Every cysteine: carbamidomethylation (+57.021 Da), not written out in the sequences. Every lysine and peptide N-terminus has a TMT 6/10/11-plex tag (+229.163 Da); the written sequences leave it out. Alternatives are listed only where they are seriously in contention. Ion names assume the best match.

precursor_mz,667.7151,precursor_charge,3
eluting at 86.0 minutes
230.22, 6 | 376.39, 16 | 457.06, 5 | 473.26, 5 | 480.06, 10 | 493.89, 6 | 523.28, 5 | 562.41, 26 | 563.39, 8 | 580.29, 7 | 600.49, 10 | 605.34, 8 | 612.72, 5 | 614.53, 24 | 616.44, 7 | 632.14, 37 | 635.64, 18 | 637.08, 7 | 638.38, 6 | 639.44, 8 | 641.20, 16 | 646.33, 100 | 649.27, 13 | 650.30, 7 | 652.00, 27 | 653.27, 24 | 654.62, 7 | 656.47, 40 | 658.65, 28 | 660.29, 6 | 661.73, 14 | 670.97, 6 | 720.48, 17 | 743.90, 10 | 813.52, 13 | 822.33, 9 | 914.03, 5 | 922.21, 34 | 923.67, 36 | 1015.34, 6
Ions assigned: 376.39 y1 +K, 562.41 y2 +W, 743.90 y11^2, 822.33 y12^2 +R, 493.89 b6^2, 614.53 b9^2 +PGS, 670.97 b10^2 +L, 720.48 b11^2 +V, 563.39 y2 13C
Match: ERPPNYPGSLVWK
Match probability: 0.99
Formula: C88[13C]8H147N21[15N]2O23 | Mass error: -0.7 ppm | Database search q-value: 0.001 | Source protein: Sacsin (SACS, Q9NZJ4) | Protein positions: 1162-1174 | Species: Homo sapiens | Neutral mass: 2000.123 Da

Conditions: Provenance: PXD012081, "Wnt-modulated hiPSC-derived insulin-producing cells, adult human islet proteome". The sample is from Homo sapiens. Sample conditions: run type: fraction series; material: hiPSC-derived pancreatic endocrine cells and adult pancreatic islets (mixed in TMT pool); extract: basic pH reversed-phase peptide fraction. Protease used: trypsin. Instrument: Orbitrap Fusion; fragmentation: CID. Fragment m/z values are accurate only to about 0.5.